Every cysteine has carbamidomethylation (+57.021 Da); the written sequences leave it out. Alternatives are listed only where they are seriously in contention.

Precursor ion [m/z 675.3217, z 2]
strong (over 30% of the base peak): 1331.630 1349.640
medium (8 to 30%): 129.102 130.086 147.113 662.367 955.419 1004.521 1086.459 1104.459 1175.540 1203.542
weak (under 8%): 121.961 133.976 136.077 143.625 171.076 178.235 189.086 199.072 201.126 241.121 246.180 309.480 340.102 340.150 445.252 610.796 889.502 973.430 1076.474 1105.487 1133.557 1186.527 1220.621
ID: ESEDNIREMVK (prob. 99%)
Modified residues: none | Calculated mass: 1348.6293 Da | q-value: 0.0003 | Species: Trichoplusia ni
Fragment assignments:
  1349.640 precursor
  1203.542 b10
  147.113 y1
  1175.540 a10
  1104.459 b9
  1086.459 b9-H2O
  955.419 b8-H2O
  129.102 y1-H2O
  662.367 y5
  1004.521 y8
  130.086 y1-NH3
  973.430 b8
  889.502 y7
  1133.557 y9
  1076.474 a9
  199.072 b2-H2O
  610.796 y10++
  246.180 y2
  1186.527 b10-NH3
  189.086 a2
  445.252 y7++

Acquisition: The study covers Spodoptera frugiperda and Trichoplusia ni. Sample details: strain: High Five; material: cells; extract: tryptic peptides, high pH reversed-phase prefractionated; method: MaxQuant Andromeda peak list, HCD FTMS. Digestion was done with trypsin. Fragments with a clear isotope pattern were recalculated as singly charged ions.